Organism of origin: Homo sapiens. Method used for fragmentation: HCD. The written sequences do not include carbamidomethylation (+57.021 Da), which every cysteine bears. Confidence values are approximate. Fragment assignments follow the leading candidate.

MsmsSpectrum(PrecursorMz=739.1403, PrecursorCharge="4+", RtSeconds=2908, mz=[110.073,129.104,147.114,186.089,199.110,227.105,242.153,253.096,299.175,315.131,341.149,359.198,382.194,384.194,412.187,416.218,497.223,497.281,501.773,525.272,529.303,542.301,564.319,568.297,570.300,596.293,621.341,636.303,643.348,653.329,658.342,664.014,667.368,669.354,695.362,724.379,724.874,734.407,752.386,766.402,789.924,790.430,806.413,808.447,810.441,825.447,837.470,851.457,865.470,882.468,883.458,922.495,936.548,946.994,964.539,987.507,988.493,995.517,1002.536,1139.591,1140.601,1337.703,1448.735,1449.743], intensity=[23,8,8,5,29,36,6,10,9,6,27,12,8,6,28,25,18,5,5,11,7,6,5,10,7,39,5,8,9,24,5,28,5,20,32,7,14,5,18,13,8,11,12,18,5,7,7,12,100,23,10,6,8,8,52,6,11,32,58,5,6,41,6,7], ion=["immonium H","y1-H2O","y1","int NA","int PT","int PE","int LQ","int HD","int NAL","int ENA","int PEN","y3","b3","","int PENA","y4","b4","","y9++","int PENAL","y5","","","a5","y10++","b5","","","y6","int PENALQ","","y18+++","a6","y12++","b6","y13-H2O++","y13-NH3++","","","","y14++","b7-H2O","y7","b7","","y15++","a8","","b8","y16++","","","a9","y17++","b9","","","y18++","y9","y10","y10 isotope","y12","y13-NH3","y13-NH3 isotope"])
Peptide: MLHDVVLGVPENALQPTHPVYNIGPDK [99%]
Explained intensity: 87%; Protein: Protein farnesyltransferase subunit beta (FNTB, P49356); Measured neutral mass: 2952.532 Da